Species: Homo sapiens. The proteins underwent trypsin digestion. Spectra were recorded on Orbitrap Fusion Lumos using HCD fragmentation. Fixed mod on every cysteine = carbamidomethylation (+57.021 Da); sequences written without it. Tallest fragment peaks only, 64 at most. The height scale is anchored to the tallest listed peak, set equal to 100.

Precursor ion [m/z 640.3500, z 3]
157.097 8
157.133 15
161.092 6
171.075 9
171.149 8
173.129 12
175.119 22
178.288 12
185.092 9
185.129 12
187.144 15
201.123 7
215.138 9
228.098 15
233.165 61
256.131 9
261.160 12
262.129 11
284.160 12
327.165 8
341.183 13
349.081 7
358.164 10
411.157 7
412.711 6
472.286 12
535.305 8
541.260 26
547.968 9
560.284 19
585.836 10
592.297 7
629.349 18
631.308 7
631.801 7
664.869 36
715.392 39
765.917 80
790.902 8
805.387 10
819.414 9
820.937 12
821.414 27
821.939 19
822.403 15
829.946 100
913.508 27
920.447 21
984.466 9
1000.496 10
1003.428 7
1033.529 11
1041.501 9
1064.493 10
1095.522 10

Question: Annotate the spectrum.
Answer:
- 175.119: y1
- 472.286: y4
- 913.508: y9
- 535.305: y10++
- 585.836: y11++
- 629.349: y12++
- 664.869: y13++
- 715.392: y14++
- 765.917: y15++
- 829.946: y16++
- 261.160: b2
- 820.937: y16-H2O++
- 233.165: a2
- 157.097: int PS-CO
- 173.129: int TV-CO
- 185.092: int PS
- 201.123: int TV
- 256.131: int SAP
- 284.160: int PSV

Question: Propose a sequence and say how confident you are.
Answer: FIQTTASTRPSVSAPTVR
Certainty: near certain, 99%

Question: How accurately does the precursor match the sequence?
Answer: By calculation the m/z is 640.3497, which means an error of +0.5 ppm.